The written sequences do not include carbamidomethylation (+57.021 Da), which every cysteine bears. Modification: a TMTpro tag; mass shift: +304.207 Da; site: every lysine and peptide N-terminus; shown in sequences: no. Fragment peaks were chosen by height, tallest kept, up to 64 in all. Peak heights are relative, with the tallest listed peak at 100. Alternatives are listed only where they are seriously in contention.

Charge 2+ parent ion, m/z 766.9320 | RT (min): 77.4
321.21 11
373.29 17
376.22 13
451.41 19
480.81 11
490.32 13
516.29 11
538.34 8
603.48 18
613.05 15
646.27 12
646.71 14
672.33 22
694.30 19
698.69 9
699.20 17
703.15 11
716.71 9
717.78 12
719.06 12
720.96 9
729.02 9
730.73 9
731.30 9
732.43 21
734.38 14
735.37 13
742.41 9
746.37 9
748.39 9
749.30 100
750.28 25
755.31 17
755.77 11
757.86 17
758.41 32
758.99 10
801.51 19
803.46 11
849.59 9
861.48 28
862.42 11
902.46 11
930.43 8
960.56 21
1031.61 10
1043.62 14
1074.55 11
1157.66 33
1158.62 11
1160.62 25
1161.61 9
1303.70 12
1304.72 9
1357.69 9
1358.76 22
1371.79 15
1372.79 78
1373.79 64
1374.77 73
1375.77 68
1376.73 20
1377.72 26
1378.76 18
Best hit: ANLEEVAEVVR - almost certain, 99%
Modified residues: only the fixed ones
Formula: C60[13C]7H114N16[15N]2O22
Calculated mass: 1531.8531 Da
Share of listed intensity explained: 28%
From protein: 3'-5' exoribonuclease HELZ2 (HELZ2, Q9BYK8)
Residues: 2739-2749
Protein's organism: Homo sapiens
Residues the ladder does not order: none
Peak labels:
321.21 11 none
373.29 17 y3+
376.22 13 b1+
451.41 19 none
480.81 11 none
490.32 13 b2+
516.29 11 none
538.34 8 none
603.48 18 b3+
613.05 15 none
646.27 12 none
646.71 14 none
672.33 22 y6+
694.30 19 none
698.69 9 none
699.20 17 none
703.15 11 none
716.71 9 none
717.78 12 none
719.06 12 none
720.96 9 none
729.02 9 none
730.73 9 none
731.30 9 none
732.43 21 b4+
734.38 14 none
735.37 13 none
742.41 9 none
746.37 9 none
748.39 9 none
749.30 100 none
750.28 25 none
755.31 17 none
755.77 11 none
757.86 17 none
758.41 32 prec-H2O++
758.99 10 none
801.51 19 y7+
803.46 11 none
849.59 9 none
861.48 28 b5+
862.42 11 b5+ iso1
902.46 11 none
930.43 8 y8+
960.56 21 b6+
1031.61 10 b7+
1043.62 14 y9+
1074.55 11 none
1157.66 33 y10+
1158.62 11 y10+ iso1
1160.62 25 b8+
1161.61 9 b8+ iso1
1303.70 12 none
1304.72 9 none
1357.69 9 none
1358.76 22 b10+
1371.79 15 none
1372.79 78 none
1373.79 64 none
1374.77 73 none
1375.77 68 none
1376.73 20 none
1377.72 26 none
1378.76 18 none

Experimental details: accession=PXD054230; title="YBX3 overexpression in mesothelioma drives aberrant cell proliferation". The sample comes from Homo sapiens. OOPS (AGPC phase partition) interfaces and inputs solubilised in RapiGest, reduced, alkylated, trypsin digested, TMTpro labelled, high-pH reverse-phase fractionated; nano-LC C18 on Orbitrap Eclipse, DDA with TMT MS2/MS3. The proteins were cleaved with trypsin. Fragmentation: CID. Expect fragment mass errors of up to 0.5 m/z.